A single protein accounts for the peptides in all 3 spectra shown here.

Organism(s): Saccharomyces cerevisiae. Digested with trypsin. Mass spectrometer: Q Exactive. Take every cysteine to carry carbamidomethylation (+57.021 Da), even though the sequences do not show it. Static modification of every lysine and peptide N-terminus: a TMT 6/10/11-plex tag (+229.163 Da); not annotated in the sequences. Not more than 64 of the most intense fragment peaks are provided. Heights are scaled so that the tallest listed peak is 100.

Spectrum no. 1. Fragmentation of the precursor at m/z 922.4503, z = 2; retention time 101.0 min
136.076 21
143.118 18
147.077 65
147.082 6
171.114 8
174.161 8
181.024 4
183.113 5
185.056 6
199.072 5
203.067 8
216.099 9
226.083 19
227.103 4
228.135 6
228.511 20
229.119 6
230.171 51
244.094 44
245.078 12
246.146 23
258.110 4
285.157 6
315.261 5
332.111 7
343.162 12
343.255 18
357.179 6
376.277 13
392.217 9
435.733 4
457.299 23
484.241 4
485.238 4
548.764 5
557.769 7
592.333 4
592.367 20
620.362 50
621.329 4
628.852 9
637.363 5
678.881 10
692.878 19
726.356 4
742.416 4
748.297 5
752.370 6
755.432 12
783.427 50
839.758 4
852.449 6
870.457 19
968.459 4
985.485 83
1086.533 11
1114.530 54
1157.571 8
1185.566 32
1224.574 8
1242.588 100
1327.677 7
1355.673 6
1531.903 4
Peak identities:
- 136.076: Y immonium
- 143.118: internal GI-CO
- 147.077: y1
- 171.114: internal GI
- 185.056: internal SD-H2O
- 203.067: internal SD
- 216.099: internal NE-CO
- 226.083: internal NE-H2O
- 228.135: y2-H2O
- 229.119: y2-NH3
- 230.171: intact tag
- 244.094: internal NE
- 245.078: internal DE
- 246.146: y2
- 258.110: internal EAG
- 285.157: internal GIN
- 315.261: a1
- 332.111: internal SDE
- 343.162: internal NEV
- 343.255: b1
- 357.179: y3-H2O
- 457.299: b2
- 592.367: a3
- 620.362: b3
- 755.432: a4
- 783.427: b4
- 852.449: b5-H2O
- 870.457: b5
- 968.459: b6-NH3
- 985.485: b6
- 1086.533: a7
- 1114.530: b7
- 1157.571: a8
- 1185.566: b8
- 1224.574: b9-H2O
- 1242.588: b9
- 1327.677: a10
- 1355.673: b10
Possible identities:
1. LNYYSDEAGINEVQ [99%]

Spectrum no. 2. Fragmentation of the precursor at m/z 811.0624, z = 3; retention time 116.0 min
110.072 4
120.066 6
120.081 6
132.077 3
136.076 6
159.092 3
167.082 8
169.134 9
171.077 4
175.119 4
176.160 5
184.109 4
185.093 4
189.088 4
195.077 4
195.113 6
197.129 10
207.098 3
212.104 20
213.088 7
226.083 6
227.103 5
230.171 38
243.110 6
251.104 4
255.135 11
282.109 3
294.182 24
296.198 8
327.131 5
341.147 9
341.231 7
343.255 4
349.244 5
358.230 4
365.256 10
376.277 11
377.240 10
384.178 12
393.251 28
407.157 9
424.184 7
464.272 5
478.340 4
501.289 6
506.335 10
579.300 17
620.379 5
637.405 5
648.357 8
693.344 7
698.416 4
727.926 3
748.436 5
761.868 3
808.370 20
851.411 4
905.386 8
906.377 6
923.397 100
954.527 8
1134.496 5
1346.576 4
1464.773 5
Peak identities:
- 120.066: y1
- 120.081: F immonium
- 189.088: y2-H2O
- 207.098: y2
- 230.171: intact tag
- 294.182: internal PPV
- 296.198: internal PVV
- 327.131: internal DPN
- 341.147: internal PNE
- 349.244: a1
- 377.240: b1
- 393.251: internal PPVV
- 464.272: b2
- 506.335: internal PPVVL
- 579.300: b3
- 620.379: internal PPVVLN
- 693.344: b4
- 808.370: b5
- 905.386: b6-H2O
- 906.377: b6-NH3
- 923.397: b6
- 954.527: y9
- 1134.496: b8
- 1346.576: b10-H2O
Possible identities:
1. FSDNDDPNETLPPVVLNQST [99%]

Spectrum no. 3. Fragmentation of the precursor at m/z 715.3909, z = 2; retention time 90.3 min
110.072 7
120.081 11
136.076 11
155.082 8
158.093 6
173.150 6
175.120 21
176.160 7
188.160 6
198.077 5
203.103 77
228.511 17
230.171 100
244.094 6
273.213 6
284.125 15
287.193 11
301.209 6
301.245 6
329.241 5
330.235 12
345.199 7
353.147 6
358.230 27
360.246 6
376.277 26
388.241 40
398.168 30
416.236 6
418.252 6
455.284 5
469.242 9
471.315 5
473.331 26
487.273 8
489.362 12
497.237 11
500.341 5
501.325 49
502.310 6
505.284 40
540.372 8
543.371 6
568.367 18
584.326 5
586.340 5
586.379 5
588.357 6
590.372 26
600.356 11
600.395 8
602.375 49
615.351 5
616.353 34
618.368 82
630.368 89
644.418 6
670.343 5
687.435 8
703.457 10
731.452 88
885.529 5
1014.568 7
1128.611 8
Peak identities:
- 203.103: y2
- 230.171: intact tag
- 284.125: internal PGE
- 398.168: internal PGEN
- 418.252: b2
- 487.273: b3-H2O
- 497.237: internal PGENV
- 505.284: b3
- 590.372: a4
- 600.356: b4-H2O
- 618.368: b4
- 703.457: a5
- 731.452: b5
- 885.529: b7
- 1014.568: b8
- 1128.611: b9
Possible identities:
1. STSILPGENVPS [99%]

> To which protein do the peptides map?
Glycogen debranching enzyme (GDB1, Q06625).